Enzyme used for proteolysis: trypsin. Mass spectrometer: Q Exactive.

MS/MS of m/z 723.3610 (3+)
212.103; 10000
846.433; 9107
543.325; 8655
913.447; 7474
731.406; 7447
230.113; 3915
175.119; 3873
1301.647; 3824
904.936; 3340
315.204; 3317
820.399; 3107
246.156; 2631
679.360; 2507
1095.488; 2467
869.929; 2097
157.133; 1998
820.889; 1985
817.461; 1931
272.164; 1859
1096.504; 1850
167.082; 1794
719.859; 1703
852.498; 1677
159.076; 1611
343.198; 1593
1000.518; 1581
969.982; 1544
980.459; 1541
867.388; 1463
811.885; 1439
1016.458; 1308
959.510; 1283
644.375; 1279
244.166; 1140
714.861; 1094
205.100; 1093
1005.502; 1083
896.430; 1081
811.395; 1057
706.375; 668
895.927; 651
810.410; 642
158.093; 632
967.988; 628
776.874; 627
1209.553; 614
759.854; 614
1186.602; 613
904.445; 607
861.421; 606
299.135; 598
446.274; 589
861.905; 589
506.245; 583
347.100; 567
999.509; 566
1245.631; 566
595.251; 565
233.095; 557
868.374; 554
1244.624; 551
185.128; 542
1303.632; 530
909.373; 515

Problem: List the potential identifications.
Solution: ASAISVSNHGGNNLDSTPASIR
ID confidence: 99%

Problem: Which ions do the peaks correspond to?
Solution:
mz,ion
157.133,int AI-CO
158.093,y1-NH3
159.076,b2
175.119,y1
185.128,int AI
212.103,b3-H2O
230.113,b3
272.164,y5++
315.204,a4
343.198,b4
446.274,y4
543.325,y5
644.375,y6
719.859,y14++
731.406,y7
776.874,y15++
811.395,y16-H2O++
811.885,y16-NH3++
820.399,y16++
846.433,y8
861.421,y17-NH3++
861.905,b18++
869.929,y17++
904.445,y18-H2O++
904.936,y18-NH3++
913.447,y18++
959.510,y9
969.982,y19++
1005.502,y20++
1209.553,b13
1244.624,y12
1245.631,y12 isotope
1301.647,y13